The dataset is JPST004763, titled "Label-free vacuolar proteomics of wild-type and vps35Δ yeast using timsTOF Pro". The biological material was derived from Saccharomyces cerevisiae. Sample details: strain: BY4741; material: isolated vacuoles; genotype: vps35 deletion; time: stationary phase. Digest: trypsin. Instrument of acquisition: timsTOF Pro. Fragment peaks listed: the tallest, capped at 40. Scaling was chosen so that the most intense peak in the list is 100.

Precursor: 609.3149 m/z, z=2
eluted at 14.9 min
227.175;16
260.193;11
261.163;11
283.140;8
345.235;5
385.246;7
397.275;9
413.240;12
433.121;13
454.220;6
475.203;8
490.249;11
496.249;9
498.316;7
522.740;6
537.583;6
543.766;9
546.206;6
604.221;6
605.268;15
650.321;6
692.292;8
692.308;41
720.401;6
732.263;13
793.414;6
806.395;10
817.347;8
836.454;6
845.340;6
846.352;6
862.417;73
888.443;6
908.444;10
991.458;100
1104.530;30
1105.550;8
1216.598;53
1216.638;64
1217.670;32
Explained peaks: {"y_2": 260.193, "y_4": 490.249, "y_5": 605.268, "y_6": 692.308, "y_8": 862.417, "y_9": 991.458, "y_10": 1104.530, "b_2": 227.175, "b_4": 413.240, "y_10-H2O++": 543.766, "a_4": 385.246, "int(SDDD)": 433.121}
Matches:
1. ILEGISDDDIK 99%
Modifications: none | Precursor mass error: -2.8 ppm | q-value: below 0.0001 | Protein match: Phosphoglycerate mutase 2 (GPM2, Q12008) | Neutral mass: 1216.615 Da | Order not shown by the fragments: I10-K11